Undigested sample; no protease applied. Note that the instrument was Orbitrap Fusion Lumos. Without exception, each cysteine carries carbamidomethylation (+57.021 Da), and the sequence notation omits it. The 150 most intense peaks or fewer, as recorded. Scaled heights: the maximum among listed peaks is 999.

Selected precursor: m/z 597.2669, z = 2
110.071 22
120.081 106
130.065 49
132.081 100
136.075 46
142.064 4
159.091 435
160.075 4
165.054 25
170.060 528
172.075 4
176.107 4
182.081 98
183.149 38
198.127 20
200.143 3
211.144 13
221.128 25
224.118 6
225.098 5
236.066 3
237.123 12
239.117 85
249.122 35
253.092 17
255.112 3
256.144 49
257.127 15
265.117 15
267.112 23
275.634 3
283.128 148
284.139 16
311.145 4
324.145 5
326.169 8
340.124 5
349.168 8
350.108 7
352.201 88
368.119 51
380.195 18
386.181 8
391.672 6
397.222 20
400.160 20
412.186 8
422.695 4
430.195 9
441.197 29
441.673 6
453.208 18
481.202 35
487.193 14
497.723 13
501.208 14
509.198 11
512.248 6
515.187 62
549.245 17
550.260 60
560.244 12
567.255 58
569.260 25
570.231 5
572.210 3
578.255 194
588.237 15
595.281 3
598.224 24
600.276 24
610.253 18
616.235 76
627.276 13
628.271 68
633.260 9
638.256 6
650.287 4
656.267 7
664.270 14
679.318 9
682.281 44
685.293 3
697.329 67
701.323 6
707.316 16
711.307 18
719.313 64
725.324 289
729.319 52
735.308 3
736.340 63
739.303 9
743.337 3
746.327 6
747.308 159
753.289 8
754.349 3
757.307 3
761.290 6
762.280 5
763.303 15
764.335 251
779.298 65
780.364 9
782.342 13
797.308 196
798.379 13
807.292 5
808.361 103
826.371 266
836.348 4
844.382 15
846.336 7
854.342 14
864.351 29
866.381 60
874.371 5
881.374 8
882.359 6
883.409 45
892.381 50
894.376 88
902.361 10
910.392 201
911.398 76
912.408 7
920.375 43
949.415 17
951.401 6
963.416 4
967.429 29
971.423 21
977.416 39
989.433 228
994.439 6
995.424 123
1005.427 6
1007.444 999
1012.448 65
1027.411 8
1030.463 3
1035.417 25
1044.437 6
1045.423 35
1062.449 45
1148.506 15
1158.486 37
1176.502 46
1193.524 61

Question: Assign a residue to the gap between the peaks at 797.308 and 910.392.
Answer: The spacing of 113.084 matches leucine or isoleucine (L/I), whose residue mass is 113.084.

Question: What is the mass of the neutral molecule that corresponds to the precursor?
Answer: Take the m/z, subtract 1.00728, multiply what remains by 2, and you get 1192.519 Da.

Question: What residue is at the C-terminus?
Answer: It is tyrosine (Y).

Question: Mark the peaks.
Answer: 182.08 (y1); 283.13 (y2); 430.20 (y3); 567.26 (y4); 682.28 (y5); 797.31 (y6); 910.39 (y7); 1007.44 (y8); 284.14 (b2); 397.22 (b3); 512.25 (b4); 627.28 (b5); 764.34 (b6); 1012.45 (b8); 265.12 (y2-H2O); 412.19 (y3-H2O); 549.25 (y4-H2O); 664.27 (y5-H2O); 779.30 (y6-H2O); 892.38 (y7-H2O); 989.43 (y8-H2O); 746.33 (b6-H2O); 994.44 (b8-H2O); 497.72 (b8-H2O 2+); 256.14 (a2); 736.34 (a6); 1193.52 (precursor); 183.15 (internal PI-CO); 211.14 (internal PI); 221.13 (internal FT-CO); 225.10 (internal DH-CO); 249.12 (internal FT); 253.09 (internal DH); 326.17 (internal PID); 368.12 (internal DDH); 386.18 (internal HFT); 400.16 (internal DHF); 441.20 (internal PIDD); 481.20 (internal IDDH); 501.21 (internal DHFT); 515.19 (internal DDHF); 578.26 (internal PIDDH); 725.32 (internal PIDDHF); 110.07 (imm(H)); 120.08 (imm(F)); 136.08 (imm(Y)); 159.09 (imm(W)); 911.40 (y7 isotope); 912.41 (y7 2nd isotope)

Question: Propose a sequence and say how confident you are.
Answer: WPIDDHFTY
How sure: very high

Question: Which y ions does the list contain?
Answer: y1, y2, y3, y4, y5, y6, y7 and y8.

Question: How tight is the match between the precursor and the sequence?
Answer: Theory gives m/z 597.2667; the error is then +0.3 ppm.